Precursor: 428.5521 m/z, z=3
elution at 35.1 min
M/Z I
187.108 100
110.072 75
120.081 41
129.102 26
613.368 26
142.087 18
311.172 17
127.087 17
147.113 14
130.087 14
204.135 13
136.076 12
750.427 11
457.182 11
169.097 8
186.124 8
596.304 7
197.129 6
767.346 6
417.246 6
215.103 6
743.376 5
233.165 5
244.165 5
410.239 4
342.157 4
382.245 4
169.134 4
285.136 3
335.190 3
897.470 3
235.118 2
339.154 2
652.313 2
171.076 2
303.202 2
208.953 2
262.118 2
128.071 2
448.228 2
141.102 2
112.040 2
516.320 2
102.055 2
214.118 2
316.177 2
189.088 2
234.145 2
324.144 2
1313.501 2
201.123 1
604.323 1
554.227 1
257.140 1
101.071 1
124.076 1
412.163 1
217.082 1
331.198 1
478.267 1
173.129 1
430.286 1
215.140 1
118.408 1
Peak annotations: 110.072 is immonium H, 120.081 is immonium F, 129.102 is y_1-H2O+, 130.087 is y_1-NH3+, 147.113 is y_1+, 169.134 is PV-CO internal, 186.124 is y_2-H2O+, 187.108 is a_2+, 197.129 is PV internal, 204.135 is y_2+, 214.118 is VN internal, 215.103 is b_2+, 235.118 is HP internal, 257.140 is FH-CO internal, 285.136 is FH internal, 303.202 is y_3+, 311.172 is PVN internal, 342.157 is GFH internal, 410.239 is PVNV internal, 417.246 is y_4+, 448.228 is HPVN internal, 457.182 is DGFH internal, 613.368 is y_6+, 750.427 is y_7+
Assignment: DVDGFHPVNVGK (99%)
Formula: C57H86N16O18; Monoisotopic mass: 1282.6306 Da; Precursor error: +3.0 ppm; Matched intensity: 75%; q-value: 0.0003

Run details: Experimental condition: organism: Treponema pedis; material: cell pellet. The digesting enzyme was trypsin. Run on Q Exactive.